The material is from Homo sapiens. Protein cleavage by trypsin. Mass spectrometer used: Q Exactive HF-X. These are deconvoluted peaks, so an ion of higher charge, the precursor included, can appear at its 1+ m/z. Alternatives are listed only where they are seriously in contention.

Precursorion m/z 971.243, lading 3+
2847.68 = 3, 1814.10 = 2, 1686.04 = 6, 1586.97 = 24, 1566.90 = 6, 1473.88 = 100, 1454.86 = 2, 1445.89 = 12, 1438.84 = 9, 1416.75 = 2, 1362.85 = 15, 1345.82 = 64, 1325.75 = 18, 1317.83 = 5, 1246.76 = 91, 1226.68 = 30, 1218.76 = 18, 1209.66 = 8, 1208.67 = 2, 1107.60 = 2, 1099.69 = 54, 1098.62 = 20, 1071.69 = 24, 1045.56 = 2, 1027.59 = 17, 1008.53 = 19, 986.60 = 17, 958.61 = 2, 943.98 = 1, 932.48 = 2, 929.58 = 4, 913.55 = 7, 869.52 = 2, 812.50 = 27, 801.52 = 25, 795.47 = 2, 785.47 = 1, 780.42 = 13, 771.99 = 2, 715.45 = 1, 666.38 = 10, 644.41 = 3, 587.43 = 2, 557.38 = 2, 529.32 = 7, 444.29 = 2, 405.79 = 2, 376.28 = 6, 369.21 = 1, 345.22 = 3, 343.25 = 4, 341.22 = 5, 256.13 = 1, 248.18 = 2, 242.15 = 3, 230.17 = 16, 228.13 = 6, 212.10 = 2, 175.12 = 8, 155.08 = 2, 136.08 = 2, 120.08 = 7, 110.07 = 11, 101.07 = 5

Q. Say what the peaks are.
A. 101.07: Imm-Q, 120.08: Imm-F, 175.12: y1, 228.13: internal VQ, 230.17: cleaved tag, 242.15: internal QL, 256.13: internal PAS, 341.22: internal VQL, 345.22: y3, 369.21: internal PASL, 444.29: y4, 557.38: y5, 587.43: b1, 644.41: y6, 715.45: y7, 785.47: b10-NH3++, 795.47: y8-NH3, 801.52: b3, 812.50: y8, 913.55: y9, 929.58: b4, 958.61: a5, 986.60: b5, 1027.59: y10, 1071.69: a6, 1098.62: y11, 1099.69: b6, 1208.67: y12-H2O, 1209.66: y12-NH3, 1218.76: a7, 1226.68: y12, 1246.76: b7, 1317.83: a8, 1325.75: y13, 1345.82: b8, 1438.84: y14, 1445.89: a9, 1473.88: b9, 1566.90: y15, 1586.97: b10, 1686.04: b11, 1814.10: b12

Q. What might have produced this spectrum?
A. [TMT6plex]-K[TMT6plex]VDQGLFVQLVQANTPASLVGLR (99%)